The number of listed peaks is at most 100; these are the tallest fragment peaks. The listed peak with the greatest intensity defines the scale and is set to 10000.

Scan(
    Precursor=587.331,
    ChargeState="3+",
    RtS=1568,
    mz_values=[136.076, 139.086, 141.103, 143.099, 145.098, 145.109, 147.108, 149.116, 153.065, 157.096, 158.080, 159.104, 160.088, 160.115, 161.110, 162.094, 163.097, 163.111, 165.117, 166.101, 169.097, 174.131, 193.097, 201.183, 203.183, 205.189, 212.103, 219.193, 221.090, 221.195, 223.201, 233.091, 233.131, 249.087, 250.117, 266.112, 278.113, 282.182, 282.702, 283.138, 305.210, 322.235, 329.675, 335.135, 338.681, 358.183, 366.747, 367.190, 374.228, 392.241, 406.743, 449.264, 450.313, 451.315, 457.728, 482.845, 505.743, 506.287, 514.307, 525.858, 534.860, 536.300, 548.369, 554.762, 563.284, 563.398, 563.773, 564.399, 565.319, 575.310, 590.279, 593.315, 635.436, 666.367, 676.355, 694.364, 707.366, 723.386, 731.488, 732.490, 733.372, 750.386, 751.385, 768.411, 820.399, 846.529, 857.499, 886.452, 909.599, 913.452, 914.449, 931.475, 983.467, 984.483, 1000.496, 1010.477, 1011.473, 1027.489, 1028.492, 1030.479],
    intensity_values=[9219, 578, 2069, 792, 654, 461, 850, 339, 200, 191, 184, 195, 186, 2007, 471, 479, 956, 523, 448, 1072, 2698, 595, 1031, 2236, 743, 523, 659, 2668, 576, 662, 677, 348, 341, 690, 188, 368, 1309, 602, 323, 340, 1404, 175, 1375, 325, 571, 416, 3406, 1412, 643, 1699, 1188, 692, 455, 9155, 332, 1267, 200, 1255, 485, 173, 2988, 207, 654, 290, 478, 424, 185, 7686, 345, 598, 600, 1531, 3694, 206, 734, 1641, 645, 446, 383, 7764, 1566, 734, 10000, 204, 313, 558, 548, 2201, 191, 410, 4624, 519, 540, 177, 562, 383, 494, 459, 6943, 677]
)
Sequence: (+304.21)-SGGSTGYNPALK(+304.21), confident, 99%
Monoisotopic mass: 1758.9726 Da
Bonds covered: 11 of 11
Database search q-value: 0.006
Peptide ends: one end was not made by the enzyme
Order not fixed by the main ion series: none
Peak annotations: 136.076: Y immonium; 141.103: internal PA-CO; 169.097: internal PA; 193.097: internal GY-CO; 212.103: internal NP; 221.090: internal GY; 250.117: internal YN-CO; 278.113: internal YN; 282.182: internal PAL; 282.702: y(2)²⁺; 283.138: internal NPA; 305.210: intact tag; 335.135: internal GYN; 366.747: y(4)²⁺; 392.241: b(1); 449.264: b(2); 451.315: y(1); 506.287: b(3); 564.399: y(2); 565.319: a(4); 575.310: b(4)-H2O; 593.315: b(4); 635.436: y(3); 666.367: a(5); 676.355: b(5)-H2O; 694.364: b(5); 723.386: a(6); 732.490: y(4); 733.372: b(6)-H2O; 751.385: b(6); 846.529: y(5); 886.452: a(7); 914.449: b(7); 1000.496: a(8); 1010.477: b(8)-H2O; 1028.492: b(8)

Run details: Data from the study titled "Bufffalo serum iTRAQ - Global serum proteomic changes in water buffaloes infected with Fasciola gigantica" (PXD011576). The origin of the sample is Bos taurus. Sample details: material: serum; extract: abundant protein depletion (ProteoMiner), tryptic peptides. The enzyme used for digestion was trypsin. Peptides were fragmented with HCD and the spectra were recorded on LTQ Orbitrap.